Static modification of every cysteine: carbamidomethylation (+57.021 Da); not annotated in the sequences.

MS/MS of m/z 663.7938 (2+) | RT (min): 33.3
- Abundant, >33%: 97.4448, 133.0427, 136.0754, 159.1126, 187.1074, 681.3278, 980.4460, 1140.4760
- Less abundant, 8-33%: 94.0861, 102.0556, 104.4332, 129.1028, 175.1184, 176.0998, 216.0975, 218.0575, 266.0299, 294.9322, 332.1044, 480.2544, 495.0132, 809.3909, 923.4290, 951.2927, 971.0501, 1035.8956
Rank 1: SVCGNQSNAYAR - 99%
Calculated monoisotopic mass: 1325.5782 Da; Bond coverage: 7 of 11; From protein: HECT domain E3 ubiquitin protein ligase 4 (Hectd4, E9Q2E4); Protein positions: 80-91
Identified fragments:
C(cam) immonium	133.04
Y immonium	136.08
a2	159.11
y1	175.12
b2	187.11
QS internal	216.10
CG internal	218.06
y4	480.25
y6	681.33
y7	809.39
y8	923.43
y9	980.45
y10	1140.48

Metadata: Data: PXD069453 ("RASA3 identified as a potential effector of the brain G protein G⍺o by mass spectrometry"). Taxonomy: Mus musculus. Proteins were proteolysed with trypsin. For these measurements the instrument was Q Exactive Plus and fragmentation was done by HCD.